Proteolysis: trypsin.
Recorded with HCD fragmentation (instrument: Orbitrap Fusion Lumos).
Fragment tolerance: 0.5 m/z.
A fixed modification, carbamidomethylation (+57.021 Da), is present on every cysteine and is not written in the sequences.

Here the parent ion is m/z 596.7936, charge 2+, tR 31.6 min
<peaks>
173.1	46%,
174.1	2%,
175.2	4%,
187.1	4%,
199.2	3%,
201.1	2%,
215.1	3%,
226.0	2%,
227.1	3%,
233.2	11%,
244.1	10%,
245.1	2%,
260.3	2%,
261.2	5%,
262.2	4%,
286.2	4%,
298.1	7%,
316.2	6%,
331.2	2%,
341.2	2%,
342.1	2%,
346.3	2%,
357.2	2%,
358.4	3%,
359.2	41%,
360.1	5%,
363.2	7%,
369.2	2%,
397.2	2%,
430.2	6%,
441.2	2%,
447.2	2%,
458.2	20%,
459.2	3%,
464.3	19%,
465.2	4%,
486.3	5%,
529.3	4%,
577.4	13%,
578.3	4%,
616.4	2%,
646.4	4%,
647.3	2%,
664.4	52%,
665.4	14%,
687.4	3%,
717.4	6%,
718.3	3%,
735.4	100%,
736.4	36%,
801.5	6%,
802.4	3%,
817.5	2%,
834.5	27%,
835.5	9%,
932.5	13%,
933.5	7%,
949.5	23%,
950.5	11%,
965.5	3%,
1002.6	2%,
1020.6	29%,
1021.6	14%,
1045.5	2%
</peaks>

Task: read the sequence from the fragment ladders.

Precursor m/z 596.7936 at 2+ works out to 1191.573 Da neutral mass.

We read the y series from the C-terminus, starting from water plus a proton (19.018):
y1 175.2: +156.2 = R
y2 262.2: +87.0 = S
y3 363.2: +101.0 = T
y4 464.3: +101.1 = T
y5 577.4: +113.1 = L/I
y6 664.4: +87.0 = S
y7 735.4: +71.0 = A
y8 834.5: +99.1 = V
y9 949.5: +115.0 = D
y10 1020.6: +71.1 = A
Spacing between the final y ion and MH+: 172.0 = possibly A + T, or D + G

b ladder, starting at 1.007 for a proton, read from the N-terminus:
b ion 173.1: +172.1 = possibly A + T, or D + G
b ion 244.1: +71.0 = A
b ion 359.2: +115.1 = D
b ion 458.2: +99.0 = V
b ion 529.3: +71.1 = A
b ion 616.4: +87.1 = S

Result: <gap 172.1>ADVASLTTSR, incomplete where a mass is shown. Mass does not tell L from I, so L stands for either.

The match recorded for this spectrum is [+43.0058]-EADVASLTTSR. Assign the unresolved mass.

The gap of 172.1 is [+43.0058]-E, calculated 172.048.
Its calculated mass is 1191.573 Da, and the precursor gives 1191.573.

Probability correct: 90%
What each peak is: y1 (175.2); y2 (262.2); y3 (363.2); y4 (464.3); y5 (577.4); y6 (664.4); y7 (735.4); y8 (834.5); y9 (949.5); y10 (1020.6); b1 (173.1); b2 (244.1); b3 (359.2); b4 (458.2); b5 (529.3); b6 (616.4); y3-NH3 (346.3); y4-NH3 (447.2); y6-H2O (646.4); y7-H2O (717.4); y8-NH3 (817.5); y9-NH3 (932.5); y10-H2O (1002.6); b2-H2O (226.0); b3-H2O (341.2); a3 (331.2); a4 (430.2); b3 isotope (360.1); b4 isotope (459.2); y4 isotope (465.2); y5 isotope (578.3); y6 isotope (665.4); y7 isotope (736.4); y8 isotope (835.5); y9-NH3 isotope (933.5); y9 isotope (950.5); y10 isotope (1021.6)